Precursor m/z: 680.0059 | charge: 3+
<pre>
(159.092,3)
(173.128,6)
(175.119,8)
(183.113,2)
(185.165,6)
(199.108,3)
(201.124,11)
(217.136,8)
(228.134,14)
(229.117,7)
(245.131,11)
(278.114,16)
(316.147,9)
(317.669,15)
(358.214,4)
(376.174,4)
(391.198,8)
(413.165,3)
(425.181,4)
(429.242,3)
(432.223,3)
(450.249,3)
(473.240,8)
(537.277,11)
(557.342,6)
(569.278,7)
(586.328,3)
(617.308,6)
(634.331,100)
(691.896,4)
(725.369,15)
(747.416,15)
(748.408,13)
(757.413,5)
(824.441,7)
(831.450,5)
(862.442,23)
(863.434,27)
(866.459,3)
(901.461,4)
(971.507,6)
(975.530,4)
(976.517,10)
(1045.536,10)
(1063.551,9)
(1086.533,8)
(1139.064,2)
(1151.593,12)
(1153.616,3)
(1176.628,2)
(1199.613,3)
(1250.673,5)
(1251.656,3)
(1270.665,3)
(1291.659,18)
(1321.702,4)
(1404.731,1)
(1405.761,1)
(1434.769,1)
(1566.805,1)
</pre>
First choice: YNFLTEALDFVGVHQER
Conf.: 0.99
Modified residues: none
Chemical formula: C93H136N24O28
Monoisotopic mass: 2036.9956 Da
Intensity explained: 15%
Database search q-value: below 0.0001
Protein: Nucleoporin NUP188 (Nup188, Q6ZQH8)
Precursor neutral mass: 2036.996 Da
Residues whose order the peaks leave open: Y1-N2, L4-E6, G12-V13, Q15-E16
Assignments: 175.119 (y1), 432.223 (y3), 569.278 (y4), 725.369 (y6), 824.441 (y7), 971.507 (y8), 1086.533 (y9), 1199.613 (y10), 1270.665 (y11), 278.114 (b2), 425.181 (b3)
Apparently also in the isolation window: KFDPFLDLSLDIPSQFR, 3+, precursor 680.03. Ions: 391.198 (b3), 450.249 (y3), 537.277 (y4), 634.331 (y5), 747.416 (y6), 748.408 (b6), 862.442 (y7), 863.434 (b7), 975.530 (y8), 976.517 (b8), 1063.551 (b9), 1176.628 (b10), 1291.659 (b11)

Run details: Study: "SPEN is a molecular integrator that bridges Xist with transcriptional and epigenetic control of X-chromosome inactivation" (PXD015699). Source species: Mus musculus. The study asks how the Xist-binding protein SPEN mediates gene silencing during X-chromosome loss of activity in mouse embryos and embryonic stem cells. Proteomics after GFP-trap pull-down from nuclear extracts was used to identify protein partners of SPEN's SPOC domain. The sample: material: nuclear extract; extract: GFP-trap immunoprecipitate. Digestion of the proteins employed trypsin. Mass spectrometer: Q Exactive HF-X. Fragmentation method: HCD.